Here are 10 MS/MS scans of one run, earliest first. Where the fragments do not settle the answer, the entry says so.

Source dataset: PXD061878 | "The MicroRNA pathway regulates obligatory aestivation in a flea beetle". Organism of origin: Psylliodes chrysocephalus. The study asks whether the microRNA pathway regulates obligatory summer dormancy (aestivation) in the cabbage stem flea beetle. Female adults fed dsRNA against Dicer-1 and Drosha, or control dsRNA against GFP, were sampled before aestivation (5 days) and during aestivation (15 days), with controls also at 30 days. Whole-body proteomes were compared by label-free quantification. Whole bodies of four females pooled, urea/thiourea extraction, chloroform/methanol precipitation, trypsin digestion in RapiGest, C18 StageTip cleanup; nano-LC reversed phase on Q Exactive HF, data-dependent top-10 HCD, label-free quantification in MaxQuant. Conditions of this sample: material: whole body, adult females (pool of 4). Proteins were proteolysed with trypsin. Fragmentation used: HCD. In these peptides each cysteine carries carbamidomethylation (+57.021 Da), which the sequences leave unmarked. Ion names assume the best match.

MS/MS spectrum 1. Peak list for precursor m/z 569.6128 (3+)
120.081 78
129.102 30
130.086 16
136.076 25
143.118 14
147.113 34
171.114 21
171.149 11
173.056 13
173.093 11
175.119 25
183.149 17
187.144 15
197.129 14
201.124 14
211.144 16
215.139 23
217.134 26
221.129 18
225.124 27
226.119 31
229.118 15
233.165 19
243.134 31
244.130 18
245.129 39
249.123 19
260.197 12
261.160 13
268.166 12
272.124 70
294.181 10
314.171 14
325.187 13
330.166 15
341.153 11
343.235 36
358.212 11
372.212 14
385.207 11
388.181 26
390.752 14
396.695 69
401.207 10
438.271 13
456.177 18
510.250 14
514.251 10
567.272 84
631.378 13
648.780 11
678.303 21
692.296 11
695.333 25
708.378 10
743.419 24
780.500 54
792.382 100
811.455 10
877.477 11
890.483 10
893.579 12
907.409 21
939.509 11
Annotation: y1 +R = 175.119; y4 +GFM = 510.250; y5 +G = 567.272; y6 +Q = 695.333; y7 +P = 792.382; y7 2+ = 396.695; y8 +D = 907.409; b2 +DG = 173.056; b3 +V = 272.124; b4 +I = 385.207; b5 +E = 514.251; y6-NH3 = 678.303; y7-NH3 2+ = 388.181; a3 = 244.130; internal IEA = 314.171; internal TLD = 330.166; immonium F = 120.081
Top candidate: DGVIEATLDPQGGFMR isolated at M+1
Estimated confidence: almost certain, 99%
Calculated monoisotopic mass: 1704.8141 Da

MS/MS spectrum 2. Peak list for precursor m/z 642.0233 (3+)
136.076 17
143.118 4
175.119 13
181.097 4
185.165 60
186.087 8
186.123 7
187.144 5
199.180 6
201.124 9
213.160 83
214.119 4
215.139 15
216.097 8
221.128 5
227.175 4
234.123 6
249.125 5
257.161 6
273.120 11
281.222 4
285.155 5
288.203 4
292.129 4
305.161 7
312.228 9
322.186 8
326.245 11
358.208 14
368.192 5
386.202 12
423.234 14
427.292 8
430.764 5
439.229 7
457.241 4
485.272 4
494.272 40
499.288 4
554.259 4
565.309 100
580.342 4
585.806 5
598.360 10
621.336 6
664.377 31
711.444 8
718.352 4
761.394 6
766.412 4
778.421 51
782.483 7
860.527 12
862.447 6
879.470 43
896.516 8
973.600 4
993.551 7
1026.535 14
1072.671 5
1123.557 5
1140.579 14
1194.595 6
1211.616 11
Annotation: y1 +R = 175.119; y2 +F = 322.186; y3 +T = 423.234; y4 +A = 494.272; y5 +A = 565.309; y6 +V = 664.377; y7 +N = 778.421; y8 +T = 879.470; y9 +F = 1026.535; y10 +N = 1140.579; y11 +A = 1211.616; b2 +VL = 213.160; b3 +I = 326.245; b4 +T = 427.292; b7 +GGG = 598.360; b8 +I = 711.444; b9 +A = 782.483; b10 +N = 896.516; y2-NH3 = 305.161; y7-NH3 = 761.394; y8-NH3 = 862.447; y10-NH3 = 1123.557; y11-NH3 = 1194.595; b7-H2O = 580.342; a2 = 185.165; internal AN = 186.087; internal NV-CO = 186.123; internal IT-CO = 187.144; internal LI-CO = 199.180; internal NV = 214.119; internal IT = 215.139; internal TN = 216.097; internal FT-CO = 221.128; internal LI = 227.175; internal FT = 249.125; internal TGGG = 273.120; internal NVA = 285.155; internal TNVA = 386.202
Top candidate: VLITGGGIANFTNVAATFR isolated at M+2
Estimated confidence: almost certain, 99%
Calculated monoisotopic mass: 1921.0421 Da

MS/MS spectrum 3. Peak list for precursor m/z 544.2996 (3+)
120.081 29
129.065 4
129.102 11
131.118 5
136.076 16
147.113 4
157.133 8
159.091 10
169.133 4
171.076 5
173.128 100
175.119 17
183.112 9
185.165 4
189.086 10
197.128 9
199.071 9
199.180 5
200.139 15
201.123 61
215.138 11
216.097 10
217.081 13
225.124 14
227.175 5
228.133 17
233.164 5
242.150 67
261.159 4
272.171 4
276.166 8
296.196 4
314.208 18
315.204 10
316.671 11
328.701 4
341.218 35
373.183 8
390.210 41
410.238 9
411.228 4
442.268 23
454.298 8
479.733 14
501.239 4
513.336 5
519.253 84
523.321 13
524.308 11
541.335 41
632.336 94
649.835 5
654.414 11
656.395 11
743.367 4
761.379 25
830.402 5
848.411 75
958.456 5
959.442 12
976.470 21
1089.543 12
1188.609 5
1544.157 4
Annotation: y1 +R = 175.119; y2 +T = 276.166; y3 +N = 390.210; y4 +E = 519.253; y5 +L = 632.336; y5 2+ = 316.671; y6 +E = 761.379; y7 +S = 848.411; y8 +Q = 976.470; b2 +SL = 201.123; b3 +I = 314.208; b4 +Q = 442.268; b5 +V = 541.335; b6 +L = 654.414; y3-NH3 = 373.183; y4-H2O = 501.239; y6-H2O = 743.367; y7-H2O = 830.402; y8-H2O = 958.456; y8-NH3 = 959.442; y8-H2O 2+ = 479.733; y11-H2O 2+ = 649.835; b2-H2O = 183.112; b3-H2O = 296.196; b5-H2O = 523.321; b5-NH3 = 524.308; a2 = 173.128; a5 = 513.336; internal SE-CO = 189.086; internal SE-H2O = 199.071; internal LI-CO = 199.180; internal QV-CO = 200.139; internal QS = 216.097; internal SE = 217.081; internal LI = 227.175; internal QV = 228.133; internal IQ = 242.150; internal IQV = 341.218
Top candidate: SLIQVLQSELENTR isolated at M+1
Estimated confidence: almost certain, 99%
Calculated monoisotopic mass: 1628.8733 Da

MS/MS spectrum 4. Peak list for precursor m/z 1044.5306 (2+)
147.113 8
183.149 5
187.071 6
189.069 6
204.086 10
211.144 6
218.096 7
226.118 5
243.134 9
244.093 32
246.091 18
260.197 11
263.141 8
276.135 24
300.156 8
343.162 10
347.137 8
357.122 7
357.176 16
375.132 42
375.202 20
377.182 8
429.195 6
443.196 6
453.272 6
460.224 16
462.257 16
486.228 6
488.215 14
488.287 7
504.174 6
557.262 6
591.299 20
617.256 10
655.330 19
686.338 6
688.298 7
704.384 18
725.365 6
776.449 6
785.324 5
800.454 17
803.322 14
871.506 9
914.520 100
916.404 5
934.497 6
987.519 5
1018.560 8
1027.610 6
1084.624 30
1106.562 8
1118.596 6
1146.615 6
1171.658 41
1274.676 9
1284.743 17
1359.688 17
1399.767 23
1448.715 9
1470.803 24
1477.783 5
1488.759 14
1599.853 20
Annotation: y1 +K = 147.113; y2 +I = 260.197; y4 +SD = 462.257; y5 +E = 591.299; y6 +I = 704.384; y8 +PI = 914.520; y9 +I = 1027.610; y10 +G = 1084.624; y11 +S = 1171.658; y12 +L = 1284.743; y13 +D = 1399.767; y14 +A = 1470.803; y15 +E = 1599.853; b2 +MG = 189.069; b3 +G = 246.091; b4 +E = 375.132; b5 +I = 488.215; b6 +E = 617.256; b7 +A = 688.298; b8 +D = 803.322; b9 +L = 916.404; b4-H2O = 357.122; b8-H2O = 785.324; a3 = 218.096; a4 = 347.137; a5 = 460.224; internal IP-CO = 183.149; internal GE = 187.071; internal IP = 211.144; internal EI = 243.134; internal GGE = 244.093; internal GEI = 300.156; internal GGEI = 357.176; internal GEIE = 429.195; internal PIIE = 453.272; internal PIIESD = 655.330
Top candidate: MGGEIEADLSGIPIIESDIK isolated at M+1
Estimated confidence: almost certain, 99%
Calculated monoisotopic mass: 2086.0504 Da

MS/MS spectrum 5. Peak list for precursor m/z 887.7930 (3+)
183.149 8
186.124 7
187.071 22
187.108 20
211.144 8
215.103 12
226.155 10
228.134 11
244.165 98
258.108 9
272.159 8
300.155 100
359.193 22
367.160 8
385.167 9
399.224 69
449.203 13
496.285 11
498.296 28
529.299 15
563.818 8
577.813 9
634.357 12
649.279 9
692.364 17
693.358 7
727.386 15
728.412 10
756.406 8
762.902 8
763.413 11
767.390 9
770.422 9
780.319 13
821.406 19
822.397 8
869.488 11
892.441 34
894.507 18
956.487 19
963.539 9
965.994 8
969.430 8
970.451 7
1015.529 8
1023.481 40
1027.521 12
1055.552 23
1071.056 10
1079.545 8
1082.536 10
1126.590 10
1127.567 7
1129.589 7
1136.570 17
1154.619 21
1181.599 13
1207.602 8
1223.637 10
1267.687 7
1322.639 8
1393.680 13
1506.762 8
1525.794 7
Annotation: y2 +PK = 244.165; y3 +D = 359.193; y5 +GI = 529.299; y6 +Y = 692.364; y7 +E = 821.406; y8 +A = 892.441; y9 +M = 1023.481; y10 +I = 1136.570; y11 +A = 1207.602; y12 +D = 1322.639; y13 +A = 1393.680; y14 +I = 1506.762; b2 +DA = 187.071; b3 +L = 300.155; b4 +V = 399.224; b5 +V = 498.296; b9 = 894.507; b10 2+ +P = 496.285; b11 +Y = 1154.619; b11 2+ = 577.813; b12 2+ +I = 634.357; b14 2+ +AD = 727.386; b15 2+ +A = 762.902; y2-H2O = 226.155; a3 = 272.159; internal GK = 186.124; internal ADA = 258.108; internal YGID = 449.203
Top candidate: DALVVGKPNPYIADAIMAEYGIDPK isolated at M+1
Estimated confidence: almost certain, 99%
Calculated monoisotopic mass: 2659.3567 Da

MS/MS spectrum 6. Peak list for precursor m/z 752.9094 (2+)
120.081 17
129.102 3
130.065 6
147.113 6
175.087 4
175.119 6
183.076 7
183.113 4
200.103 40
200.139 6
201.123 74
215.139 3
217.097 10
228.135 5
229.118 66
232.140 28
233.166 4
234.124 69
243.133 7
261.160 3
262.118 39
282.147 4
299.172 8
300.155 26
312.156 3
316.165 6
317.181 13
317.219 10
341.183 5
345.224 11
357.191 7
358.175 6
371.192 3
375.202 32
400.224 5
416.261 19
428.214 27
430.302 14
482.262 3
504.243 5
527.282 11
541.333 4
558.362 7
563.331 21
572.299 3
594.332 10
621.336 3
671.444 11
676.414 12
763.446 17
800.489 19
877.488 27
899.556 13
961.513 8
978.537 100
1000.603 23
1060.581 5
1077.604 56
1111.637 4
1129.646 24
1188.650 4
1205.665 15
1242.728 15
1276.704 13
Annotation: y1 +R = 175.119; y2 +G = 232.140; y3 +L = 345.224; y4 +A = 416.261; y5 +F = 563.331; y6 +L = 676.414; y7 +S = 763.446; y8 +N = 877.488; y9 +T = 978.537; y10 +V = 1077.604; y11 +Q = 1205.665; y12 +A = 1276.704; b2 +DI = 229.118; b3 +A = 300.155; b4 +Q = 428.214; b5 +V = 527.282; y9-NH3 = 961.513; y10-NH3 = 1060.581; y11-H2O 2+ = 594.332; b3-H2O = 282.147; a2 = 201.123; internal AQ = 200.103; internal QV-CO = 200.139; internal QV = 228.135; internal LF-CO = 233.166; internal LF = 261.160; internal AQV = 299.172; immonium F = 120.081
Top candidate: DIAQVTNSLFALGR
Estimated confidence: more likely than not, 75%
Not ruled out: none of these - less likely, 25%

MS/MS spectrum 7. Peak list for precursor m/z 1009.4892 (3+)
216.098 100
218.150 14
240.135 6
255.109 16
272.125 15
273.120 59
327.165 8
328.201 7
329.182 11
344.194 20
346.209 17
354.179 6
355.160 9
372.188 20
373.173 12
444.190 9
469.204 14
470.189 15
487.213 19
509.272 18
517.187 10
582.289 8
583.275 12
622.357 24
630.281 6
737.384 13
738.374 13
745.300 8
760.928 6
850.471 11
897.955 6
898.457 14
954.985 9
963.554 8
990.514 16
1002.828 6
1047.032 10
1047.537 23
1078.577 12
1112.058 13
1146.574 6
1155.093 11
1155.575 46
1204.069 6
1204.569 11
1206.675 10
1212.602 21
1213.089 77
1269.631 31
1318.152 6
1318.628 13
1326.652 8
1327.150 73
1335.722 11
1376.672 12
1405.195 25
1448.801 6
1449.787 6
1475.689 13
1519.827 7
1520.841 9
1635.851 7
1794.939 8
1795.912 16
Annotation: y2 +AK = 218.150; y3 +Q = 346.209; y4 +Y = 509.272; y5 +L = 622.357; y6 +D = 737.384; y7 +L = 850.471; y8 +I = 963.554; y9 +D = 1078.577; y10 +K = 1206.675; y11 +E = 1335.722; y12 +L = 1448.801; y13 +A = 1519.827; y15 2+ +CD = 897.955; y18 2+ +N(+0.98)AI = 1047.537; y19 2+ +E = 1112.058; y20 2+ +S = 1155.575; y21 2+ +D = 1213.089; y22 2+ +I = 1269.631; y23 2+ +D = 1327.150; y24 2+ +V = 1376.672; y25 2+ +G = 1405.195; b2 +NT = 216.098; b3 +G = 273.120; b4 +V = 372.188; b5 +D = 487.213; y3-H2O = 328.201; y3-NH3 = 329.182; y20-H2O 2+ = 1146.574; y21-H2O 2+ = 1204.069; y21-NH3 2+ = 1204.569; y23-NH3 2+ = 1318.628; b3-H2O = 255.109; b4-H2O = 354.179; b4-NH3 = 355.160; b5-H2O = 469.204; b5-NH3 = 470.189; b6-H2O = 582.289; b6-NH3 = 583.275; a4 = 344.194; precursor-H2O 3+ = 1002.828; internal GVD = 272.125; internal EKD = 373.173; y15 2+ 13C = 898.457; y13 13C = 1520.841
Top candidate: NTGVDIDSEN(+0.98)AICDALEKDILDLYQAK isolated at M+2
Estimated confidence: highly likely, 90%
Calculated monoisotopic mass: 3023.4281 Da

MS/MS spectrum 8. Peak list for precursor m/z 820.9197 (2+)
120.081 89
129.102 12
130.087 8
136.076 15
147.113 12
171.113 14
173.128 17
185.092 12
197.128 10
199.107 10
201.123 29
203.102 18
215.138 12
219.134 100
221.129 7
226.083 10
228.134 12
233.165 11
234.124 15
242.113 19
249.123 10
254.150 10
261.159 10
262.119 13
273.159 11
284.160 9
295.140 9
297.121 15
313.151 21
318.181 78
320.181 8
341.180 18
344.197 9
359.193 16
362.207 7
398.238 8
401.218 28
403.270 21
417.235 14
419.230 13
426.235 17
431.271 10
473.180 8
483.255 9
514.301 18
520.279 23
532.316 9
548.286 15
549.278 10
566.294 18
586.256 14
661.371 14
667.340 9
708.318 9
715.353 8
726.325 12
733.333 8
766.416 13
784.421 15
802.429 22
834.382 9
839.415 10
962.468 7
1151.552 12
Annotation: y2 +TV = 219.134; y3 +T = 320.181; y8 = 802.429; y9 +C = 962.468; b2 +LG = 171.113; b3 +F = 318.181; b4 +L = 431.271; b5 +T = 532.316; b7 +FC = 839.415; b10 +PTN = 1151.552; y2-H2O = 201.123; y4-H2O = 359.193; y8-H2O = 784.421; b5-H2O = 514.301; b6-H2O = 661.371; a4 = 403.270; internal TT-H2O = 185.092; internal LT-H2O = 197.128; internal PT = 199.107; internal TT = 203.102; internal LT = 215.138; internal TF-CO = 221.129; internal NL = 228.134; internal FL-CO = 233.165; internal TF = 249.123; internal FL = 261.159; internal PTN-H2O = 295.140; internal PTN = 313.151; internal FLT-H2O = 344.197; internal FLT = 362.207; internal GFLT = 419.230; internal PTNL = 426.235; internal CPTN = 473.180; internal PTNLG = 483.255; immonium F = 120.081
Top candidate: LGFLTFCPTNLGTTV
Estimated confidence: almost certain, 99%
Calculated monoisotopic mass: 1639.8280 Da
Precursor error: -1.9 ppm

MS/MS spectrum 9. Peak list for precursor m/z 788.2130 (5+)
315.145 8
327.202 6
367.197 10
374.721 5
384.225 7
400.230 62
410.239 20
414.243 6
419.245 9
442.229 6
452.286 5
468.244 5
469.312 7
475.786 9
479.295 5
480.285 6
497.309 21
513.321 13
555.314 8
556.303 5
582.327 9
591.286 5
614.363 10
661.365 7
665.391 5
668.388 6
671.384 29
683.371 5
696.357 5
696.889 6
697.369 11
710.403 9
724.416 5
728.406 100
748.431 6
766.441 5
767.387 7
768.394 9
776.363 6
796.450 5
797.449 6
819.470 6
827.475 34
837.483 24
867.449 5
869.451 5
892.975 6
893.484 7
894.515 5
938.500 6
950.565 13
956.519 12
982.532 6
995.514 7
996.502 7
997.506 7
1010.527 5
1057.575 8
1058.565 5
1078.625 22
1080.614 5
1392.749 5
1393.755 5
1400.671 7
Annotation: y3 +PQR = 400.230; y4 +L = 513.321; y5 +T = 614.363; y6 +G = 671.384; y7 +G = 728.406; y8 +V = 827.475; y8 2+ = 414.243; y9 +E = 956.519; y10 +T = 1057.575; y14 = 1400.671; b3 +QVV = 327.202; b4 +G = 384.225; b5 +L = 497.309; b7 +PA = 665.391; b8 +T = 766.441; b9 +A = 837.483; b10 +I = 950.565; b11 +Q = 1078.625; b14 +WGA = 1392.749; y7-H2O = 710.403; y9-H2O = 938.500; b4-NH3 = 367.197; b5-H2O = 479.295; b5-NH3 = 480.285; b8-H2O = 748.431; b9-H2O = 819.470; a5 = 469.312; internal QW = 315.145; internal PATAIQ = 582.327; b14 13C = 1393.755
Top candidate: QVVGLPATAIQWGAIGDVGLILETMGGNDTEVGGTLPQR isolated at M+3
Estimated confidence: more likely than not, 80%
Not ruled out: QVVGLPATAIQWGAIGDVGLILETMGGN(+0.98)DTEVGGTLPQR isolated at M+2 - less likely, 10%

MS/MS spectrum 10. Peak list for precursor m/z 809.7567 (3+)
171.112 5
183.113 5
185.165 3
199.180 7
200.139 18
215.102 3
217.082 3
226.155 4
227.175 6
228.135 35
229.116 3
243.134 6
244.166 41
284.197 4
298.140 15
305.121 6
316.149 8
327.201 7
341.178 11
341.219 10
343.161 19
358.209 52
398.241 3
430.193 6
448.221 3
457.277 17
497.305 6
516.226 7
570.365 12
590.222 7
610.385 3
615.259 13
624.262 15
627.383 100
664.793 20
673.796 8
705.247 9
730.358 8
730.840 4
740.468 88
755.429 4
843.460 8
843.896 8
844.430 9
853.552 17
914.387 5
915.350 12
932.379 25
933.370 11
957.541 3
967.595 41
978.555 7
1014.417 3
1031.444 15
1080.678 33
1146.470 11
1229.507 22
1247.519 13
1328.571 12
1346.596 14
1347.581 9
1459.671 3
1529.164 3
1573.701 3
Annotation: y2 +PK = 244.166; y3 +N = 358.209; y4 +V = 457.277; y5 +L = 570.365; y6 +G = 627.383; y7 +L = 740.468; y8 +I = 853.552; y9 +N = 967.595; y10 +I = 1080.678; b3 +GGL = 228.135; b4 +D = 343.161; b5 +S = 430.193; b6 +C = 590.222; b7 +D = 705.247; b9 +NI = 932.379; b10 +V = 1031.444; b11 +D = 1146.470; b12 +T = 1247.519; b13 +V = 1346.596; b14 +I = 1459.671; b15 +N = 1573.701; y2-H2O = 226.155; y3-NH3 = 341.178; b9-NH3 = 915.350; b10-NH3 = 1014.417; b12-H2O = 1229.507; b13-H2O = 1328.571; a3 = 200.139; internal GL = 171.112; internal IL-CO = 199.180; internal VD = 215.102; internal DT = 217.082; internal IL = 227.175; internal LD = 229.116; internal ILG = 284.197; internal LDS-H2O = 298.140; internal LDS = 316.149; internal NIV = 327.201; internal INI = 341.219; internal NILG = 398.241
Top candidate: GGLDSCDNIVDTVINILGLVNPK isolated at M+1
Estimated confidence: almost certain, 99%
Calculated monoisotopic mass: 2425.2523 Da